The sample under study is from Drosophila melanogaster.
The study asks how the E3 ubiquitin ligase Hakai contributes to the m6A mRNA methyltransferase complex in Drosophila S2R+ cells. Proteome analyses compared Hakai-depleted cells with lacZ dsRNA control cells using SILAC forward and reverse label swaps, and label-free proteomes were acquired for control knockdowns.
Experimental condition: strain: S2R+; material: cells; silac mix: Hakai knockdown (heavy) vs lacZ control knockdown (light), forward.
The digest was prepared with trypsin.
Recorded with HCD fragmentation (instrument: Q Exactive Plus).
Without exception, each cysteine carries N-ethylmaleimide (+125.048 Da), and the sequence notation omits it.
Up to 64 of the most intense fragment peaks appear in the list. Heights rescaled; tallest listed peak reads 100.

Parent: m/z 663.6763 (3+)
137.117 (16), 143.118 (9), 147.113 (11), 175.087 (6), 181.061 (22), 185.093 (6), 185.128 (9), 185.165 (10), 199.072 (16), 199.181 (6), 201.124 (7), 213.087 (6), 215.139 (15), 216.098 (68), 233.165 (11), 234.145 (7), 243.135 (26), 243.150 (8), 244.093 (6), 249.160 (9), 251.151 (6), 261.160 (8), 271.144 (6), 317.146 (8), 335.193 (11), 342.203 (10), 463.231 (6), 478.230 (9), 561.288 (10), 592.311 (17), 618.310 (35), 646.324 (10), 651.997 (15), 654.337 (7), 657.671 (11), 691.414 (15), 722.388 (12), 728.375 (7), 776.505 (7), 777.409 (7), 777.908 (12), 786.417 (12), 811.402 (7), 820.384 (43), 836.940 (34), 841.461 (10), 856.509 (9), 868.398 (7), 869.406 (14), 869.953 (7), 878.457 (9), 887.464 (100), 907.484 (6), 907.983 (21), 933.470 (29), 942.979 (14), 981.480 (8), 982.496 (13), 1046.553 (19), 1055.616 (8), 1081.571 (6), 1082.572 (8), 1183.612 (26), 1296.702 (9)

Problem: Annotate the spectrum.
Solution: {"y1+ +K": 147.11, "y2+ +S": 234.15, "y3+ +T": 335.19, "y5+ +PE": 561.29, "y6+ +G": 618.31, "y7+ +W[Oxidation]": 820.38, "y8+ +I": 933.47, "y9+ +L": 1046.55, "y10+ +H": 1183.61, "y10++": 592.31, "y11+ +I": 1296.70, "y12++ +F": 722.39, "y13++ +Q": 786.42, "y14++ +T": 836.94, "y15++ +T": 887.46, "b2+ +SQ": 216.10, "b3+ +T": 317.15, "y13-H2O++": 777.41, "y13-NH3++": 777.91, "y15-H2O++": 878.46, "y16-NH3++": 942.98, "b2-NH3+": 199.07, "b8-H2O++": 463.23, "precursor-H2O+++": 657.67, "int. FI-CO": 233.17, "int. IH": 251.15, "int. FI": 261.16, "int. TTQF": 478.23}

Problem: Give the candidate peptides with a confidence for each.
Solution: SQTTQFIHLIW[Oxidation]GPETSK
Conf.: fairly confident, 90%
Also possible: n/a

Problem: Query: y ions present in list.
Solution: y1, y2, y3, y5, y6, y7, y8, y9, y10, y11, y12, y13, y14 and y15.

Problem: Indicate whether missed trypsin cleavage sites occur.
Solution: None were missed.